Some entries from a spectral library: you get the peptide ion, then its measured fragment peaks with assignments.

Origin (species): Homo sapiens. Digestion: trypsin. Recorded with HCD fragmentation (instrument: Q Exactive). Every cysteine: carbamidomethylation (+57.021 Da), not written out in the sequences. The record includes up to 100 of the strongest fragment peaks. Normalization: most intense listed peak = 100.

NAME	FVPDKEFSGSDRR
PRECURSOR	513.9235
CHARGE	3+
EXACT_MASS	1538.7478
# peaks
110.072;10.7
112.088;7.9 (immonium R-NH3)
115.087;3.1
120.081;100.0 (immonium F)
124.040;5.6
127.051;2.4
127.087;2.5
129.066;2.3
129.102;47.6
130.087;9.2
132.081;23.5
136.076;29.3
141.102;10.6
143.118;5.0
147.113;9.6
155.082;2.5
157.134;2.5
166.114;5.6 (y2++)
169.097;2.6
171.077;2.3
175.119;30.3 (y1)
177.102;58.6
185.092;6.5
186.124;2.6
192.102;4.6
197.130;2.5
200.139;2.2
213.088;7.6
219.149;56.2 (a2)
226.119;2.8
226.156;6.0
237.124;2.5
240.134;2.9
244.166;10.6
247.145;7.9 (b2)
259.641;7.6
261.124;4.8
268.140;2.8
272.173;2.4
306.145;2.9
309.156;2.5
312.168;2.4
329.194;13.5
331.220;17.8 (y2)
412.703;9.9 (y7++)
425.875;2.9
431.878;50.1 (y11+++)
460.986;2.4
470.225;8.8 (PDKE internal)
471.498;2.8
475.496;16.3
475.747;30.2
477.224;9.1 (y8++)
487.256;10.1
490.928;5.9
491.259;10.4
495.270;2.4
501.277;11.8
516.771;2.6
523.950;7.5
526.276;6.0
527.279;6.9
533.267;2.6
535.787;4.9
541.273;55.2 (y9++)
546.284;2.5
546.955;29.6
552.962;2.5
553.293;6.0
556.283;11.3
558.271;3.1
564.295;10.3
570.301;2.6
572.295;2.7 (y5-H2O)
575.298;8.6
580.637;29.3
580.971;49.6
584.299;5.5
585.305;6.5
589.968;11.3
590.301;16.4 (y5)
593.799;10.9
598.787;30.5 (y10++)
602.321;2.8
605.813;6.0
617.299;5.4
637.809;3.0
638.307;9.8 (y11-H2O++)
638.807;10.5 (y11-H2O++ isotope)
647.313;89.7 (y11++)
656.337;8.8
660.321;2.9
670.341;2.3
727.870;2.3
737.371;3.0
777.408;6.5
807.384;2.5
825.936;5.2
936.405;2.2
963.407;5.6
END
Estimated probability: 99%

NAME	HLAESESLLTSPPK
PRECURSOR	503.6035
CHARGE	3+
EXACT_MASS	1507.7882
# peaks
110.072;58.3 (immonium H)
112.087;5.0
115.087;4.9
116.071;5.1
120.081;100.0
127.050;4.8
129.066;11.2
129.103;68.4 (y1-H2O)
130.050;10.8
130.087;27.2 (y1-NH3)
136.076;38.4
138.066;5.0
141.066;5.9
141.102;16.7
143.118;39.0
147.113;34.1 (y1)
148.061;30.5
155.082;11.3
157.097;5.9
157.134;5.7
158.093;6.3
159.113;21.7
161.092;5.0
169.061;6.3
169.098;12.0
171.076;6.1
171.113;15.1 (y3++)
171.149;37.6
173.128;25.8
175.119;45.6
181.097;4.7
183.113;6.3
183.149;19.1
185.165;4.3
186.089;11.9
187.108;12.5
187.144;5.3
189.086;4.7
197.129;11.5
199.072;4.4
199.108;11.6
199.145;11.7
199.181;14.2
201.124;84.9
207.113;5.3
211.145;6.7
213.124;5.5
215.140;14.2
219.098;5.3
223.156;6.8 (a2)
229.119;5.7
240.135;15.8
244.167;20.5 (y2)
251.151;19.6 (b2)
255.147;5.7
258.145;6.2
268.128;4.5
272.172;12.6
275.208;5.0
282.182;10.1
284.161;4.5
290.161;21.5
299.063;4.7
303.178;13.7
322.186;5.7 (b3)
323.210;4.3 (y3-H2O)
341.219;72.6 (y3)
375.235;4.9
428.254;16.8 (y4)
445.780;4.7
451.232;6.6 (b4)
452.230;4.6
472.289;5.2
486.291;6.4
494.206;4.4
494.276;11.9
520.244;5.6 (b5-H2O)
529.304;27.9 (y5)
538.268;6.4 (b5)
559.276;4.4
561.296;12.0
583.308;6.1
642.381;23.4 (y6)
649.402;11.9
654.380;5.7
657.368;20.5
667.301;16.4 (b6)
682.376;12.4
708.350;4.8
736.327;16.8 (b7-H2O)
742.392;4.3
743.437;11.9
753.419;12.0
754.341;15.4 (b7)
760.427;4.9
777.459;11.0
842.495;5.4 (y8)
849.404;5.6 (b8-H2O)
867.421;6.1 (b8)
915.430;5.7
END
Estimated probability: 99%

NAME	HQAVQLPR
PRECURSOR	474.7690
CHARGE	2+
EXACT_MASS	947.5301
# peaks
69.071;5.4
70.066;27.3 (immonium P)
72.082;53.7 (immonium V)
74.061;8.5
80.246;1.6
84.045;8.2 (immonium Q-NH3)
84.082;21.4
86.097;92.1 (immonium L/I)
87.056;4.9
91.926;5.5
101.072;6.9 (immonium Q)
102.055;2.5
110.072;100.0 (immonium H)
112.088;5.6 (immonium R-NH3)
113.072;2.3
115.087;1.8
116.071;1.6
120.081;14.1
129.067;1.7
129.103;31.3
136.076;22.0
138.067;6.8
140.082;1.5
141.066;1.5
141.103;8.3
155.081;2.2
155.093;28.1
158.093;2.3 (y1-NH3)
169.098;2.5
171.114;5.4 (AV internal)
173.129;6.0
175.119;16.8 (y1)
185.092;9.5
192.102;1.8
212.140;1.7
213.086;1.5
221.105;2.0
229.134;1.7
235.145;2.5
237.125;1.7
248.115;5.3 (b2-H2O)
249.099;14.4 (b2-NH3)
249.122;3.3
255.146;9.8 (y2-NH3)
266.125;18.6 (b2)
272.173;7.7 (y2)
277.119;2.9
282.184;2.0
288.205;2.1
299.173;5.3 (QAV internal)
319.151;2.5 (b3-H2O)
337.162;2.6 (b3)
349.186;2.3
380.207;3.0
397.239;2.4
402.246;14.0
402.715;1.8
408.238;1.8 (a4)
431.894;5.5
436.231;2.2 (b4)
457.257;16.5
478.246;2.2
486.242;5.7
486.579;1.8
487.258;18.2
492.247;11.7
492.583;8.0
492.917;5.4
500.746;1.7
501.244;2.2
509.752;7.4
513.315;2.2 (y4)
530.308;2.5
535.788;2.6
556.284;1.8
564.295;17.6 (b5)
569.283;2.4
602.310;11.4
605.814;6.6
612.384;5.8 (y5)
641.337;5.1
659.349;2.6
683.419;34.4 (y6)
794.458;2.2 (y7-NH3)
811.477;23.2 (y7)
END
Estimated probability: 99%

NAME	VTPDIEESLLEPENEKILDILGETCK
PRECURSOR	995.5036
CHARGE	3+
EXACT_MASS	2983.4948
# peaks
213.087;88.8 (PD internal)
215.139;4.6 (IE-CO internal)
227.103;9.0 (EP internal)
243.134;15.1 (IE internal)
259.093;3.7 (EE internal)
280.167;3.8 (b3-H2O)
298.176;18.8 (b3)
307.143;19.3 (y2)
312.157;8.2 (ESL-H2O internal)
314.135;9.0 (TPD internal)
323.207;3.7
326.171;35.7 (PDI internal)
330.169;4.0 (ESL internal)
408.190;22.0 (y3)
409.207;11.9
413.204;4.2 (b4)
427.218;14.0 (TPDI internal)
428.216;3.8
437.203;3.8
441.201;3.4
455.215;42.5 (PDIE internal)
459.211;9.7 (IEES internal)
470.190;11.8 (EPEN internal)
526.289;4.0 (b5)
538.249;3.9
554.283;4.1
566.233;3.8
566.365;9.2
572.292;12.5
584.255;26.5 (PDIEE internal)
594.255;39.4 (y5)
598.286;15.5 (PENEK internal)
637.315;4.1 (b6-H2O)
645.362;4.1 (y11++)
653.278;9.1
655.324;4.3 (b6)
671.284;17.8 (PDIEES internal)
701.335;4.2
707.338;34.5 (y6)
711.366;5.2 (PENEKI internal)
756.381;9.3 (a7)
766.359;18.9 (b7-H2O)
767.384;14.1
784.373;23.2 (b7)
803.429;4.1
820.423;33.2 (y7)
822.415;3.5 (y14-H2O++)
824.448;9.9
868.927;4.6
869.456;3.7
871.447;9.9 (y15-NH3++)
871.934;4.0
878.436;4.4
879.447;4.5
879.952;100.0 (y15++)
886.427;3.7
896.422;4.2
897.456;14.0
923.143;4.5
923.472;9.5
928.804;35.7 (y24+++)
932.462;4.9
935.459;47.8 (y8)
939.479;13.9
944.469;20.8 (y16++)
984.499;4.6 (b9)
1001.021;29.2 (y17++)
1008.478;5.1
1026.498;28.2
1048.533;54.4 (y9)
1052.552;11.6
1053.572;8.6
1057.558;17.5 (y18++)
1101.073;30.4 (y19++)
1101.572;45.1 (y19++ isotope)
1156.569;10.9 (y20-H2O++)
1161.616;32.8 (y10)
1163.613;5.1
1165.614;29.4 (y20++)
1166.093;29.1
1221.111;8.5 (y21-H2O++)
1221.617;14.9 (y21-NH3++)
1222.650;4.7
1230.125;24.0 (y21++)
1230.611;38.8
1286.659;12.4 (y22++)
1287.667;23.2
1288.633;4.3
1289.707;12.6 (y11)
1291.709;5.0
1344.182;13.5 (y23++)
1344.658;9.8
1352.688;5.1
1392.697;19.8 (y24++)
1394.668;8.5
1418.752;4.9 (y12)
1532.807;8.5 (y13)
1758.896;57.0 (y15)
1887.929;4.5 (y16)
2001.025;4.3 (y17)
END
Estimated probability: 99%